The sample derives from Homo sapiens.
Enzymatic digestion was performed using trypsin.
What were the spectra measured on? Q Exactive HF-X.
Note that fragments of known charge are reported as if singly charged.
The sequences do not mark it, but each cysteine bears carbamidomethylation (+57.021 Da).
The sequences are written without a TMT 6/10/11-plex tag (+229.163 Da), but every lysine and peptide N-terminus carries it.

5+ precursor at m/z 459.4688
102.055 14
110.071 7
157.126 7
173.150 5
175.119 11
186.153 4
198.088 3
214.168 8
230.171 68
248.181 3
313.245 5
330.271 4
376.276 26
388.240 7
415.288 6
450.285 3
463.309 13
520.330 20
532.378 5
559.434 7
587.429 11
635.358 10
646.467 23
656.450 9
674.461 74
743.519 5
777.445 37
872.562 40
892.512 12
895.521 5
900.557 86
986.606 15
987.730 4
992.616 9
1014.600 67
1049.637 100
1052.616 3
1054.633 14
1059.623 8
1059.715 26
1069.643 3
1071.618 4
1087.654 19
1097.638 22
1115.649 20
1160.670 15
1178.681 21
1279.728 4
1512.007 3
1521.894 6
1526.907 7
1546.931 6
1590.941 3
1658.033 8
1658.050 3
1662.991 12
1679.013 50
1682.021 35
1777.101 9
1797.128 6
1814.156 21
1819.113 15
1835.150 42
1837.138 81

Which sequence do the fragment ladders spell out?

With m/z 459.4688 and charge 5+, the precursor has a neutral mass of 2292.308 Da.

y series, read from the C-terminus, starting from water plus a proton (19.018):
y1 376.276: +357.258 = K(+229.16)
y2 463.309: +87.033 = S
y3 520.330: +57.021 = G
y4 635.358: +115.028 = D
y5 992.616: +357.258 = K(+229.16)
y6 1049.637: +57.021 = G
y7 1178.681: +129.044 = E
y8 1279.728: +101.047 = T
Last y ion to MH+: 1013.59 = unidentified residues

In the b series, reading runs from the N-terminus and begins at a proton (1.007):
b1 587.429: +586.422 = K(+229.16) with the terminal +229.16
b2 674.461: +87.032 = S
b4 900.557: +226.096 = possibly E + P (order not shown)
b5 1014.600: +114.043 = N
b6 1115.649: +101.049 = T

Putting the steps together: KS[226.096 Da]NTEGKDGSK. This is not a full sequence.

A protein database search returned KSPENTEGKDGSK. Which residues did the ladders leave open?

PE weighs 226.095, for the gap of 226.096.
Whole peptide: calculated 2292.310 Da, measured 2292.308.

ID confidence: secure
Fragment annotation: 102.055 (immonium E), 230.171 (cleaved tag), 376.276 (y1), 415.288 (internal GK), 463.309 (y2), 520.330 (y3), 559.434 (a1), 587.429 (b1), 635.358 (y4), 646.467 (a2), 656.450 (b2-H2O), 674.461 (b2), 743.519 (a3), 872.562 (a4), 900.557 (b4), 986.606 (a5), 992.616 (y5), 1014.600 (b5), 1049.637 (y6), 1087.654 (a6), 1097.638 (b6-H2O), 1115.649 (b6), 1160.670 (y7-H2O), 1178.681 (y7), 1279.728 (y8)